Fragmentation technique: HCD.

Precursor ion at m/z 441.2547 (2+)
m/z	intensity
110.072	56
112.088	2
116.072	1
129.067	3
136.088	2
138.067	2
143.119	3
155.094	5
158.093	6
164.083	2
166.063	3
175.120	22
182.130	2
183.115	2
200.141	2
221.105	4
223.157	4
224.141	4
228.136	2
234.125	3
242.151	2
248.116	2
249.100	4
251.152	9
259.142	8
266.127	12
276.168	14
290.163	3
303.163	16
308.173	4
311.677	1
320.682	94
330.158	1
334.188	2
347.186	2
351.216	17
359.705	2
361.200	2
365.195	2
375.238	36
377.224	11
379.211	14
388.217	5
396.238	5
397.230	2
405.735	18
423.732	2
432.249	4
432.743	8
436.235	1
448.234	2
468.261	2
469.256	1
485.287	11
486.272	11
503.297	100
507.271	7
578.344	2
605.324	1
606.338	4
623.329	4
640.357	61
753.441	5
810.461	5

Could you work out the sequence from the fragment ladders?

The uncharged mass of the precursor at m/z 441.2547 (2+) is 880.495 Da.

y ladder, starting at 19.018 for water plus a proton, read from the C-terminus:
y1 175.120: +156.102 = R
y2 276.168: +101.048 = T
y3 375.238: +99.070 = V
y4 503.297: +128.059 = Q
y5 640.357: +137.060 = H
y6 753.441: +113.084 = L/I
y7 810.461: +57.020 = G
From the last y ion to the intact peptide (MH+): 71.04 = A

b ladder, starting at 1.007 for a proton, read from the N-terminus:
b? 129.067: +128.060 = a gap that could be Q, or A + G
b? 242.151: +113.084 = L/I
b? 379.211: +137.060 = H
b? 507.271: +128.060 = Q
b? 606.338: +99.067 = V
Beyond the last b ion, up to the whole peptide (MH+, less water): 257.15 = a gap that could be E + K, or R + T

It matches AGLHQVTR, which is 880.488 Da by calculation. Caveat: nothing in these steps tells L from I.

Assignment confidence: confident, 99%
Identified fragments: {"y4+": 503.30, "y5++": 320.68, "y5+": 640.36, "immonium H": 110.07, "y3+": 375.24, "y1+": 175.12, "y7++": 405.74, "a4+": 351.22, "b4+": 379.21, "y2+": 276.17, "internal HQ": 266.13, "y4-NH3+": 486.27, "y4-H2O+": 485.29, "y6++": 377.22, "internal LH": 251.15, "parent-NH3++": 432.74, "y2-NH3+": 259.14, "b5+": 507.27, "y1-NH3+": 158.09, "y6+": 753.44, "y7+": 810.46, "internal LH-CO": 223.16, "internal GLH": 308.17, "parent-H2O++": 432.25, "y5-NH3+": 623.33, "b6+": 606.34, "b3-H2O+": 224.14, "b2+": 129.07, "b4-H2O+": 361.20, "internal HQV": 365.20, "internal QV-CO": 200.14, "b3+": 242.15, "immonium R-NH3": 112.09, "a6+": 578.34, "internal QV": 228.14, "internal GLHQ": 436.24, "y5-H2O++": 311.68}